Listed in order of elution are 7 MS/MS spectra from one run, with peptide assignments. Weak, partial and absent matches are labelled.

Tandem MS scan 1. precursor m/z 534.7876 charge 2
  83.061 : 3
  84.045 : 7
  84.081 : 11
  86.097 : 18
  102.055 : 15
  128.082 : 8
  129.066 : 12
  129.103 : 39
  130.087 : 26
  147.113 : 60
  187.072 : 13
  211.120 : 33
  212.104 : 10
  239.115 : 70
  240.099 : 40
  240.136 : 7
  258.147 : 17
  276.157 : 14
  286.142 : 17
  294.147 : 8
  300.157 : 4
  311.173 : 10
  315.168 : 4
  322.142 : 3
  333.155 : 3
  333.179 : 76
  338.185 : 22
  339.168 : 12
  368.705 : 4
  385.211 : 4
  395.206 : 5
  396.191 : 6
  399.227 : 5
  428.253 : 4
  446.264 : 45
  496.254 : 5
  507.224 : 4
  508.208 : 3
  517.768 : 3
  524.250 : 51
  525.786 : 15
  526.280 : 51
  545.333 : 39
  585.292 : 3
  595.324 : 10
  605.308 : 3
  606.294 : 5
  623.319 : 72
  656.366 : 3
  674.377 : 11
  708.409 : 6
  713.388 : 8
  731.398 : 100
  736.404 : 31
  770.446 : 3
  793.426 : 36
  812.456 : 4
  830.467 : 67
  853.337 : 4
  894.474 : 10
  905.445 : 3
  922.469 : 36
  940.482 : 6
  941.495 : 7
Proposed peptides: no confident match

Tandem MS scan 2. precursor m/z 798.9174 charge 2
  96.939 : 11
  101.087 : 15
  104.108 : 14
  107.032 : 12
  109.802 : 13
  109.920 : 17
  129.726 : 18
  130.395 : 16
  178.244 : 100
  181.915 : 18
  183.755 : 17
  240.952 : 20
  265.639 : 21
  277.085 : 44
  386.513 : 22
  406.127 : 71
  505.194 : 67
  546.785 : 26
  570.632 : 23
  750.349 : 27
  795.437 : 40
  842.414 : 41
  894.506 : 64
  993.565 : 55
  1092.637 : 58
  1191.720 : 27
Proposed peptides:
1. M[Oxidation]EEVVVVAYGTQKK (prob. 90%)
Marked peaks:
277.085,b2
406.127,b3
505.194,b4
795.437,y7
894.506,y8
993.565,y9
1092.637,y10
1191.720,y11

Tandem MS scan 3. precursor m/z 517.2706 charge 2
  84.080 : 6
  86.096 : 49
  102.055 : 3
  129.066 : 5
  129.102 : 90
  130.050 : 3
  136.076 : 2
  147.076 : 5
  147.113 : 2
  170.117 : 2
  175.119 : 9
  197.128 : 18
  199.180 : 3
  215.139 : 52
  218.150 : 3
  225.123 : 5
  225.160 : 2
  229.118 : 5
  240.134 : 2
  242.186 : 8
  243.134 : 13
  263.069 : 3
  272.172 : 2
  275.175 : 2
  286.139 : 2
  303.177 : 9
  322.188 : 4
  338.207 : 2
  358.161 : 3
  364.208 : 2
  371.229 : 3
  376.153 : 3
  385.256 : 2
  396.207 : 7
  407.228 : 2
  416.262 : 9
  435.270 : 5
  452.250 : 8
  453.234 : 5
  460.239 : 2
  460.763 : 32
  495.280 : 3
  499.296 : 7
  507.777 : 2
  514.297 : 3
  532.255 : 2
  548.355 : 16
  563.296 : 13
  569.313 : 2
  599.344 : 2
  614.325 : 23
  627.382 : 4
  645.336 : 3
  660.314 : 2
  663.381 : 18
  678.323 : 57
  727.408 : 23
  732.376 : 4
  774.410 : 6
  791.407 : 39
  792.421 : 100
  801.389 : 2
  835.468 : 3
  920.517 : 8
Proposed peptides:
1. EIIDM[Oxidation]LRQ (prob. 99%)
Marked peaks:
86.096,imm. L/I
102.055,a1
129.066,y1-H2O
130.050,y1-NH3
147.076,y1
215.139,a2
225.123,b2-H2O
243.134,b2
303.177,y2
338.207,b3-H2O
364.208,y6-CH4SO^2+
376.153,internal-IDM[Oxidation]
396.207,y6^2+
416.262,y3
453.234,b4-H2O
499.296,y4-CH4SO
532.255,internal-DM[Oxidation]LR
563.296,y4
614.325,y5-CH4SO
660.314,y5-H2O
678.323,y5
727.408,y6-CH4SO
791.407,y6

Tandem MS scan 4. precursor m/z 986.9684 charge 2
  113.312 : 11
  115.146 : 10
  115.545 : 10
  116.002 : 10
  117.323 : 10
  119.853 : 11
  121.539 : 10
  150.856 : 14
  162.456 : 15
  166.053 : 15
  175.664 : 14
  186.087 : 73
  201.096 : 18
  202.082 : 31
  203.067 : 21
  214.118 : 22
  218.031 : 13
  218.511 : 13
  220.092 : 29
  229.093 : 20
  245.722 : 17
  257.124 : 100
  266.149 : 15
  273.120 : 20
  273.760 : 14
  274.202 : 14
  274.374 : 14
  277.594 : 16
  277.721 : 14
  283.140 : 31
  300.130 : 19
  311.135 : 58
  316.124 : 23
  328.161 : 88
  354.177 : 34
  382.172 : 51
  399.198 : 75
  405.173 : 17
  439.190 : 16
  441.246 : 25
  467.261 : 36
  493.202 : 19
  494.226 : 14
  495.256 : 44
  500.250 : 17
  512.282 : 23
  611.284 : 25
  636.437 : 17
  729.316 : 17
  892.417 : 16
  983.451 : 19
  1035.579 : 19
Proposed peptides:
1. ANAAALQGSLDQSLNNANSN (prob. 90%)
Marked peaks:
186.087,b2
201.096,internal-NN-CO
202.082,y2-H2O
203.067,y2-NH3
214.118,internal-AAA
220.092,y2
229.093,internal-NN
257.124,b3
273.120,internal-QGS
300.130,internal-NNA
311.135,b4-NH3
316.124,y3-H2O
328.161,b4
382.172,b5-NH3
399.198,b5
405.173,y4
495.256,b6-NH3
512.282,b6
729.316,y7-NH3

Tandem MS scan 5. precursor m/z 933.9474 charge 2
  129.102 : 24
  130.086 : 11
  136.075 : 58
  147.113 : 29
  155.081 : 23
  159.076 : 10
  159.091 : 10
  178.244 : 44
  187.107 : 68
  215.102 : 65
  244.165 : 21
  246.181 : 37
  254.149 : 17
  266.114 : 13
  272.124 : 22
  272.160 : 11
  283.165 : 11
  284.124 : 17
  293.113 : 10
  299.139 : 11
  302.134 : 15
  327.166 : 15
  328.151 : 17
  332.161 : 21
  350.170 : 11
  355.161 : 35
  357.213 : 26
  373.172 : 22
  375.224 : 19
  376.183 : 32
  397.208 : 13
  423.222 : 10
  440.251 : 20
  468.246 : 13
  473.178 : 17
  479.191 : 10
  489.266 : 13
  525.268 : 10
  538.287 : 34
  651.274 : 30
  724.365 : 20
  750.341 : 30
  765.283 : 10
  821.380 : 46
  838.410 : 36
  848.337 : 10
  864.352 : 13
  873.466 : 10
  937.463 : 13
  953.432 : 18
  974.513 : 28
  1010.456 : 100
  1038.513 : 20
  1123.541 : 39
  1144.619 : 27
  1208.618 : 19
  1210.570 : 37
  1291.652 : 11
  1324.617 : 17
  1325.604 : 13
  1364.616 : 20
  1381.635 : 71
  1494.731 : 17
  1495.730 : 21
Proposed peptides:
1. AE[Methyl]GTLGNSIGDNWYEVK (prob. 90%)
Marked peaks:
129.102,y1-H2O
130.086,y1-NH3
136.075,imm. Y
147.113,y1
159.076,internal-GT
159.091,imm. W
187.107,a2
215.102,b2
246.181,y2
254.149,internal-GTL-H2O
272.124,b3
272.160,internal-GTL
284.124,internal-E[Methyl]GT-H2O
293.113,internal-YE
302.134,internal-E[Methyl]GT
355.161,b4-H2O
357.213,y3-H2O
373.172,b4
375.224,y3
468.246,b5-H2O
473.178,internal-GDNW
479.191,internal-WYE
525.268,b6-H2O
538.287,y4
724.365,y5
821.380,y6-NH3
838.410,y6
953.432,y7
1010.456,y8
1123.541,y9
1210.570,y10
1324.617,y11
1364.616,y12-NH3
1381.635,y12
1494.731,y13
1495.730,y13 M+1

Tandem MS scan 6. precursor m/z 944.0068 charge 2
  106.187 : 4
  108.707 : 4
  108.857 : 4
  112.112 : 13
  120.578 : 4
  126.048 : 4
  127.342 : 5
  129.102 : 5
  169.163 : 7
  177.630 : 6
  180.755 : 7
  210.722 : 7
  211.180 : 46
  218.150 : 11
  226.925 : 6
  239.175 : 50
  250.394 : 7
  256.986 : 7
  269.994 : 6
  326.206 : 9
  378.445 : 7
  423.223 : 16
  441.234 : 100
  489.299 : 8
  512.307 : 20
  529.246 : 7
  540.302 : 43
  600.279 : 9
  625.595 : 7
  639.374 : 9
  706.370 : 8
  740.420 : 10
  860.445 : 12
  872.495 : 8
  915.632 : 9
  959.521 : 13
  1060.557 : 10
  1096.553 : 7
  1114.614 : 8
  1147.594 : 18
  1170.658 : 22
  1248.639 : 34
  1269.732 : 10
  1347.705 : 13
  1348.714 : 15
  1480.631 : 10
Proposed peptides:
1. [Delta:H(2)C(2)]-VLSDVVTSTVNDAATAVAK (prob. 90%)
Marked peaks:
129.102,y1-H2O
211.180,a2
218.150,y2
239.175,b2
326.206,b3
423.223,b4-H2O
441.234,b4
489.299,y5
512.307,a5
540.302,b5
639.374,b6
740.420,b7
860.445,y9
959.521,y10
1060.557,y11
1147.594,y12
1248.639,y13
1347.705,y14
1348.714,y14 M+1

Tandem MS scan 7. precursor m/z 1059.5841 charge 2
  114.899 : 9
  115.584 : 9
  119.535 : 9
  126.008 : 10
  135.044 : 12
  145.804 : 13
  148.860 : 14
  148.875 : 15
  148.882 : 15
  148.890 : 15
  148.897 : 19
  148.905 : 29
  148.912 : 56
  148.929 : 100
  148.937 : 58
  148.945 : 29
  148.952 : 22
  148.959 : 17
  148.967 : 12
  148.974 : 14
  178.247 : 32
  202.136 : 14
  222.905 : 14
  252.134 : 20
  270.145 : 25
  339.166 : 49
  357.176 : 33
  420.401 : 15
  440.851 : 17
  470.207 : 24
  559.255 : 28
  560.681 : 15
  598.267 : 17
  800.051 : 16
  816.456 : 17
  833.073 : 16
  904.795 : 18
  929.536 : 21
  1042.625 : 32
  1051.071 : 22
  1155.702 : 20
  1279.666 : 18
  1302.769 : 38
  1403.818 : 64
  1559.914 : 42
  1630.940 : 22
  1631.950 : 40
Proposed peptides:
1. [Acetyl]-NLSMAGVTFIIIKDEVLGR (prob. 80%)
Marked peaks:
252.134,b2-H2O
270.145,b2
339.166,b3-H2O
357.176,b3
470.207,b4-H2O
559.255,b5
598.267,b6-H2O
816.456,y7
929.536,y8
1042.625,y9
1051.071,prec-NH3^2+
1155.702,y10
1302.769,y11
1403.818,y12
1559.914,y14
1630.940,y15
1631.950,y15 M+1

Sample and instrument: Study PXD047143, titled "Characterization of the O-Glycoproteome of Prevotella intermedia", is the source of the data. Sampled organism(s): Prevotella intermedia ATCC 25611 = DSM 20706. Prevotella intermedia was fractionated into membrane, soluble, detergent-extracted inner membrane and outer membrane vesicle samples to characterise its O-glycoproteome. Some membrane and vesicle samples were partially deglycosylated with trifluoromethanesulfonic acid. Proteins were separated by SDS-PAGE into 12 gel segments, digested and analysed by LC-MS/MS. Sample details: strain: ATCC 25611. The protease here was trypsin. The mass spectrometer used for acquisition was Orbitrap Fusion Lumos.